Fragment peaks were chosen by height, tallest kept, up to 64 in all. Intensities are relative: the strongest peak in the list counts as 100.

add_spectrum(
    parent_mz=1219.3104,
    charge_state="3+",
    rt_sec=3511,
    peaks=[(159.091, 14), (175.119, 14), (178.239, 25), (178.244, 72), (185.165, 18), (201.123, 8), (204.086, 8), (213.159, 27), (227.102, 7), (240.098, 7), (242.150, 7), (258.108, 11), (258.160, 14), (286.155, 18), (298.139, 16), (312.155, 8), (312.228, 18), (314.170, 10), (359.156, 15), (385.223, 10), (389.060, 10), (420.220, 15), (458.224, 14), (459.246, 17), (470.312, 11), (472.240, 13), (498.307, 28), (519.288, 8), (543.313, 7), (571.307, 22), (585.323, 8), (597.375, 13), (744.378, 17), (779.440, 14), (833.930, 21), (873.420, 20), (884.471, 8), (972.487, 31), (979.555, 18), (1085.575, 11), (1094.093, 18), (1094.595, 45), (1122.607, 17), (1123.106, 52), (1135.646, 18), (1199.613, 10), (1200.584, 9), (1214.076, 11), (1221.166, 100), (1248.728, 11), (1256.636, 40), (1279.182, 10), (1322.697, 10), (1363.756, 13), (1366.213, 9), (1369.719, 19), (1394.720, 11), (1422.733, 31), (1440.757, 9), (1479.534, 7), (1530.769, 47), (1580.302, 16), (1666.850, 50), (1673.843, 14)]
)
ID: VLVWVTDGGSSDPVGPPMQELKDLGVTVFIVSTGR
How sure: 0.90
PTMs: none
Theoretical neutral mass: 3654.8967 Da
Backbone bonds with an ion: 14 of 34
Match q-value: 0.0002
Protein's organism: Homo sapiens
Matched peaks:
159.091	imm W
175.119	y1
185.165	a2
213.159	b2
312.155	int DPV
312.228	b3
385.223	int VWV
420.220	y4
470.312	a4
498.307	b4
519.288	y5
597.375	b5
779.440	y7
979.555	y9
1085.575	y20-NH3++
1094.093	y20++
1094.595	y20++ iso1
1122.607	y21++
1135.646	y11
1248.728	y12
1363.756	y13

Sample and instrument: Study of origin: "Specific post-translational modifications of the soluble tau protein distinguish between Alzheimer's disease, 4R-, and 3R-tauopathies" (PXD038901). The sample comes from Homo sapiens. Sample conditions: material: post mortem brain cortex. Peptides were generated by digestion with trypsin. Fragmentation by HCD; spectra measured on Orbitrap Fusion Lumos.